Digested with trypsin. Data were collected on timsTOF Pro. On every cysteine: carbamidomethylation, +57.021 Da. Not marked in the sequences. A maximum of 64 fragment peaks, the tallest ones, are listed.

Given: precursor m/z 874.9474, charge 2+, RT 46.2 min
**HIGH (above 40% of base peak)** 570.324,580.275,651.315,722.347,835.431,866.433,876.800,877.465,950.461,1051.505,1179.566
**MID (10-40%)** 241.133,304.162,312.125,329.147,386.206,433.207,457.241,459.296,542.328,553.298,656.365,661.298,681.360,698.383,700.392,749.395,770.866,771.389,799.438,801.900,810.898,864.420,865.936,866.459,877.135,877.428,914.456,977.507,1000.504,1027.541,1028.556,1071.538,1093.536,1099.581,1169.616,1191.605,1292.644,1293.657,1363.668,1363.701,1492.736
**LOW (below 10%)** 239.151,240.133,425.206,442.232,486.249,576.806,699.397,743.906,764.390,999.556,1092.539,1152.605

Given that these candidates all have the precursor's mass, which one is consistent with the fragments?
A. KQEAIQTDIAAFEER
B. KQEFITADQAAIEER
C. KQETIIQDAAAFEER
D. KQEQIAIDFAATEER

Option A: KQEAIQTDIAAFEER. Matches (b and y ions) = 21 for A, 6 for B, 11 for C and 8 for D.

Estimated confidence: 0.99
Annotated peaks: 304.16 -> y2 +ER, 433.21 -> y3 +E, 580.28 -> y4 +F, 651.32 -> y5 +A, 722.35 -> y6 +A, 835.43 -> y7 +I, 950.46 -> y8 +D, 1051.51 -> y9 +T, 1179.57 -> y10 +Q, 1292.64 -> y11 +I, 1363.70 -> y12 +A, 1492.74 -> y13 +E, 810.90 -> y14^2+ +Q, 386.21 -> b3 +KQE, 457.24 -> b4 +A, 570.32 -> b5 +I, 698.38 -> b6 +Q, 799.44 -> b7 +T, 914.46 -> b8 +D, 1027.54 -> b9 +I, 1169.62 -> b11 +AA, 801.90 -> y14-H2O^2+, 239.15 -> b2-H2O, 240.13 -> b2-NH3, 553.30 -> b5-NH3, 681.36 -> b6-NH3, 1152.61 -> b11-NH3, 576.81 -> b11-NH3^2+, 542.33 -> a5, 865.94 -> p-H2O^2+, 866.43 -> p-NH3^2+, 329.15 -> internal QEA, 442.23 -> internal QEAI, 1293.66 -> y11 13C